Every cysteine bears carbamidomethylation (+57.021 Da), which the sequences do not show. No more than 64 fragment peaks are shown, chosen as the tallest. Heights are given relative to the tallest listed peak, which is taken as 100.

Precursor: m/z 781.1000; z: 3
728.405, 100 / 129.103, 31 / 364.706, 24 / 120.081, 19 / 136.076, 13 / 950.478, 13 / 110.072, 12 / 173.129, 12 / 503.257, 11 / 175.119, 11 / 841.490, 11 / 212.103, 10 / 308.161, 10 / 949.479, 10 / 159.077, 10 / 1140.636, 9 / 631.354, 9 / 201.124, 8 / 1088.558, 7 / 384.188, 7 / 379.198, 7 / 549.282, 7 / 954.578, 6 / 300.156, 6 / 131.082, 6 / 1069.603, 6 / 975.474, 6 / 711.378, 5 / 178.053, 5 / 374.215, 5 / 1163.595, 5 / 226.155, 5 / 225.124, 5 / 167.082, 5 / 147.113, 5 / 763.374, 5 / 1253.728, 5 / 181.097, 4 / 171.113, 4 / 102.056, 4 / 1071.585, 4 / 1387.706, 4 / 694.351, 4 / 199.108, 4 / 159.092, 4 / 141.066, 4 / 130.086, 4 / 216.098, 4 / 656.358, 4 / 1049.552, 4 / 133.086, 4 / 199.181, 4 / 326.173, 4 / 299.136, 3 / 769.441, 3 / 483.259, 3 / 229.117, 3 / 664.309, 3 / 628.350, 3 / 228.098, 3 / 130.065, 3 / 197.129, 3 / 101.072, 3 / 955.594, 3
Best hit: ASASSTNLKDILADLIPKEQAR
Estimated probability: 0.90
Calculated monoisotopic mass: 2340.2649 Da
Mass error: +5.7 ppm
Matched intensity: 56%
Bond coverage: 12 of 21
Protein match: Citrate synthase, mitochondrial (CS, O75390)
Location: 26-47
Taxon: Homo sapiens
Fragment assignments: 175.119 [y(1)], 374.215 [y(3)], 503.257 [y(4)], 631.354 [y(5)], 728.405 [y(6)], 364.706 [y(6)++], 841.490 [y(7)], 954.578 [y(8)], 1069.603 [y(9)], 1140.636 [y(10)], 1253.728 [y(11)], 159.077 [b(2)], 975.474 [b(10)], 1088.558 [b(11)], 1387.706 [b(14)], 694.351 [b(14)++], 711.378 [y(6)-NH3], 141.066 [b(2)-H2O], 212.103 [b(3)-H2O], 299.136 [b(4)-H2O], 131.082 [a(2)], 201.124 [internal-DI-CO], 216.098 [internal-TN], 226.155 [internal-PK], 229.117 [internal-DI], 300.156 [internal-LAD], 483.259 [internal-PKEQ], 101.072 [immonium Q], 102.056 [immonium E]

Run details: Species: Homo sapiens. Sample details: material: peripheral blood mononuclear cells; treatment: inflammatory stimulation; extract: cytoplasmic protein fraction; method: Q Exactive, shotgun LC-MS/MS. Which fragmentation method? HCD.